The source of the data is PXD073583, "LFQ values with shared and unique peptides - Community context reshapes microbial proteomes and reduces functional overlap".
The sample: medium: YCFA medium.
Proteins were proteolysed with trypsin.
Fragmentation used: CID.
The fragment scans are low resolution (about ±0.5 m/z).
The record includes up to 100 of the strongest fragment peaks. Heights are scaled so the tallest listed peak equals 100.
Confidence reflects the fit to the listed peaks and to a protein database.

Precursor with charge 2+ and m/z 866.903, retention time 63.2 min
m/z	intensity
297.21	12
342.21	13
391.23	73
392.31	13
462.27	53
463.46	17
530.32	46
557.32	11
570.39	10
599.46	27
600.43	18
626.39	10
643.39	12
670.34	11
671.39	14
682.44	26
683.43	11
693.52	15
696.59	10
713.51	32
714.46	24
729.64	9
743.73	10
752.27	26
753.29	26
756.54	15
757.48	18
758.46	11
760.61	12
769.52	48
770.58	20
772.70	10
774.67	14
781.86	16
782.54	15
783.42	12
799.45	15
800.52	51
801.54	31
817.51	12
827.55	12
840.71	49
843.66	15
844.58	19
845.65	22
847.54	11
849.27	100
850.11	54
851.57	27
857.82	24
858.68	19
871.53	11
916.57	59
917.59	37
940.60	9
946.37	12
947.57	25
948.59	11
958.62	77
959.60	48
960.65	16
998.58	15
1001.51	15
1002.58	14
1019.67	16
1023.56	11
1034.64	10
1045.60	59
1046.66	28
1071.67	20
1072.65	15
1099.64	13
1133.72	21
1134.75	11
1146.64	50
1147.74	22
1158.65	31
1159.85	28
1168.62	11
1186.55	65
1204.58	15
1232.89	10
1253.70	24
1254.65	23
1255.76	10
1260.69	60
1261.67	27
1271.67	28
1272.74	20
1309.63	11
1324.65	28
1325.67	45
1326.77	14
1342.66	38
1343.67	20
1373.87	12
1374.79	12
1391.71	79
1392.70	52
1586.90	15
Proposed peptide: GNGIMNTEFSGYAPFK
Reliability: 0.99
PTMs: none
Explained intensity: 45%
Backbone bonds with an ion: 10 of 15
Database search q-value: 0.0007
Taxon: Butyrivibrio fibrisolvens
Measured neutral mass: 1731.791 Da
Residues whose order the peaks leave open: G1-I4, G11-Y12, P14-F15
Assigned peaks:
y12 1391.71
y3 391.23
y11 1260.69
y9 1045.60
y8 916.57
y4 462.27
y12 iso1 1392.70
y10 1146.64
y7 769.52
b13-NH3 1325.67
b13 1342.66
y8 iso1 917.59
b13-H2O 1324.65
y9 iso1 1046.66
b12 1271.67
y11 iso1 1261.67
y6 682.44
b9-NH3 947.57
b12-H2O 1253.70
b12-H2O iso1 1254.65
y10 iso1 1147.74
y7 iso1 770.58
b12 iso1 1272.74
b13 iso1 1343.67
y4 iso1 463.46
b8-H2O 799.45
b15 1586.90
b13-NH3 iso1 1326.77
b7-NH3 671.39
b4 342.21
y3 iso1 392.31
b8 817.51
a10 1023.56
b7-H2O 670.34
y6 iso1 683.43
b9-NH3 iso1 948.59
y12²⁺ 696.59
b6-NH3 570.39